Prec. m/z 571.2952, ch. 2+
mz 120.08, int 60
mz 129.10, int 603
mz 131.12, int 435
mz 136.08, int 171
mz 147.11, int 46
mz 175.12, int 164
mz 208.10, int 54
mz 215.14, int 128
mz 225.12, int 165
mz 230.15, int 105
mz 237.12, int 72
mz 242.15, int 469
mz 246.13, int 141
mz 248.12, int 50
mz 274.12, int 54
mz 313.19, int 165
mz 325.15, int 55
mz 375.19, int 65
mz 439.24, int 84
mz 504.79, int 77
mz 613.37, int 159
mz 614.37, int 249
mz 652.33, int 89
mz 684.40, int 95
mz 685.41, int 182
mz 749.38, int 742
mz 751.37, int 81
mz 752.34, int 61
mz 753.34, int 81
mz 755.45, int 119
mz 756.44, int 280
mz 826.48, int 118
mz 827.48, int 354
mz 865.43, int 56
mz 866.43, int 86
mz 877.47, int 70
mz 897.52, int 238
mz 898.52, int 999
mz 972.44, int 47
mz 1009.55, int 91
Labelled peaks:
- y1 +R, 175.12
- y5, 652.33
- y6 +P, 749.38
- y6++, 375.19
- y7 +K, 877.47
- y7++, 439.24
- a2, 237.12
- imm. F, 120.08
- imm. Y, 136.08
Hits:
  YTKPFVC[Carbamidomethyl]AR: confident, 98%
Mods: carbamidomethylation on C7 | Calculated mass: 1140.5750 Da | Precursor mass error: +0.7 ppm | Intensity explained: 21% | Organism: Dicentrarchus labrax | Observed mass: 1140.576 Da | Specificity: one end was not made by the enzyme | Stretches of unproven order: Y1-T2, F5-A8

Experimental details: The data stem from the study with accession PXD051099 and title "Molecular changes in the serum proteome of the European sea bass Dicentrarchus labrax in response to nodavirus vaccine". This one is from Dicentrarchus labrax. Sample details: material: blood serum. Protease used: trypsin. MS/MS acquired on Orbitrap Exploris 480.